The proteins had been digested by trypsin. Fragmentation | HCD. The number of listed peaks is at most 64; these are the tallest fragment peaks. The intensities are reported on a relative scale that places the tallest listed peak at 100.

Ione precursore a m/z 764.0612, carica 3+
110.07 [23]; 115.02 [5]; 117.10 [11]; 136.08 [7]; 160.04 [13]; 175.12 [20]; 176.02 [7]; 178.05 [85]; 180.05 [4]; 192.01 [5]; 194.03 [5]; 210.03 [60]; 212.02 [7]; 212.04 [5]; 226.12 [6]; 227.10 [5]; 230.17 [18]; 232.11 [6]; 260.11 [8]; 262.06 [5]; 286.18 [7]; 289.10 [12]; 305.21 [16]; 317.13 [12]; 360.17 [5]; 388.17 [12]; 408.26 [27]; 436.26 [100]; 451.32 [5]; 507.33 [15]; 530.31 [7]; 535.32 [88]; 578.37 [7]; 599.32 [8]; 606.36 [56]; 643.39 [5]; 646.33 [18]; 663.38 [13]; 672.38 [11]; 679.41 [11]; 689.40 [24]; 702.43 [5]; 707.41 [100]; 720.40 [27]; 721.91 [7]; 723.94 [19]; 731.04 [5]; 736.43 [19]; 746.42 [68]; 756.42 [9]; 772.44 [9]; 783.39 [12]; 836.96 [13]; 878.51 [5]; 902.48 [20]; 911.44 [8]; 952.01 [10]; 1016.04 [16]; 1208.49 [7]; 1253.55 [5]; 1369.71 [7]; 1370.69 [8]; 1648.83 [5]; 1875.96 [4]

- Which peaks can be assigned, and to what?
  175.12 → y1 +R
646.33 → y8
783.39 → y9 +H
911.44 → y10 +Q
672.38 → y11(2+) +K[TMTpro]
721.91 → y12(2+) +V
772.44 → y13(2+) +T
836.96 → y14(2+) +E
902.48 → y15(2+) +M
952.01 → y16(2+) +V
1016.04 → y18(2+) +GA
731.04 → y19(3+) +C[Carbamidomethyl]
260.11 → b2 +VC[Carbamidomethyl]
317.13 → b3 +G
388.17 → b4 +A
232.11 → a2
360.17 → a4
110.07 → imm H
305.21 → tag ion

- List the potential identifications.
  VC[Carbamidomethyl]GAVMETVK[TMTpro]QHGAGAGGTR (prob. 0.99)